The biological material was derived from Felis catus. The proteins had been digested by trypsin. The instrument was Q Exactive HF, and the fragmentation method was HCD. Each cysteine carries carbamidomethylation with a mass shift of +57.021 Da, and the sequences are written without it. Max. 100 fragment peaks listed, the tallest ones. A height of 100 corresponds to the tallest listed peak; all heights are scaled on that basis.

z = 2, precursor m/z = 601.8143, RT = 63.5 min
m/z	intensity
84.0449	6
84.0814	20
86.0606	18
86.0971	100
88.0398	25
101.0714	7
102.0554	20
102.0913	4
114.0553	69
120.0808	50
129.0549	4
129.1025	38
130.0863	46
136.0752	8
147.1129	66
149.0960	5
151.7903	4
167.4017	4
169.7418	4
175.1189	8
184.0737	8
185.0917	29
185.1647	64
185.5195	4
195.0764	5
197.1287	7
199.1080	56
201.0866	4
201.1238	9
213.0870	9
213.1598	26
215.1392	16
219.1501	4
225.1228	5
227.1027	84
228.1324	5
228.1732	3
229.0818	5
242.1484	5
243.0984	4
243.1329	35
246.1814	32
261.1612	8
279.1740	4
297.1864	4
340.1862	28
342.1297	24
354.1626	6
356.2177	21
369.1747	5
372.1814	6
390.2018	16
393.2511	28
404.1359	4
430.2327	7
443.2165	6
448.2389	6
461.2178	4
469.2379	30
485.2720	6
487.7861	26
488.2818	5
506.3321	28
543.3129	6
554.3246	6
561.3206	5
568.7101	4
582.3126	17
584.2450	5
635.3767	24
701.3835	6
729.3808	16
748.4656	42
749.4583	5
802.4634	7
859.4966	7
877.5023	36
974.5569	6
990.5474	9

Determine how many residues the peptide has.
Residues: 10.

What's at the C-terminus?
K = lysine.

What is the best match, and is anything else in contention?
[Acetyl]-ADPEIELFVK
Assignment confidence: 99%

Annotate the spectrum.
147.1129 y1, 246.1814 y2, 393.2511 y3, 506.3321 y4, 635.3767 y5, 748.4656 y6, 877.5023 y7, 974.5569 y8, 487.7861 y8++, 114.0553 b1, 229.0818 b2, 129.1025 y1-H2O, 130.0863 y1-NH3, 228.1732 y2-H2O, 859.4966 y7-H2O, 86.0606 a1, 201.0866 a2, 185.0917 int(DP-CO), 199.1080 int(PE-CO), 213.0870 int(DP), 215.1392 int(EI-CO), 225.1228 int(EI-H2O), 227.1027 int(PE), 243.1329 int(EI), 261.1612 int(LF), 340.1862 int(PEI), 342.1297 int(DPE), 356.2177 int(IEL), 390.2018 int(ELF), 582.3126 int(PEIEL), 729.3808 int(PEIELF), 84.0449 immonium E-H2O, 84.0814 immonium K-NH3, 86.0971 immonium L/I, 88.0398 immonium D, 102.0554 immonium E, 120.0808 immonium F

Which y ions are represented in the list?
y1, y2, y3, y4, y5, y6, y7 and y8.

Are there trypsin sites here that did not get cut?
Missed sites: 0.

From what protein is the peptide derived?
CLIC N-terminal domain-containing protein (CLIC2, A0ABI7VSX9), residues 2 to 11.

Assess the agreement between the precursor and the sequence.
The calculated m/z equals 601.8188; accordingly, the error equals -7.5 ppm.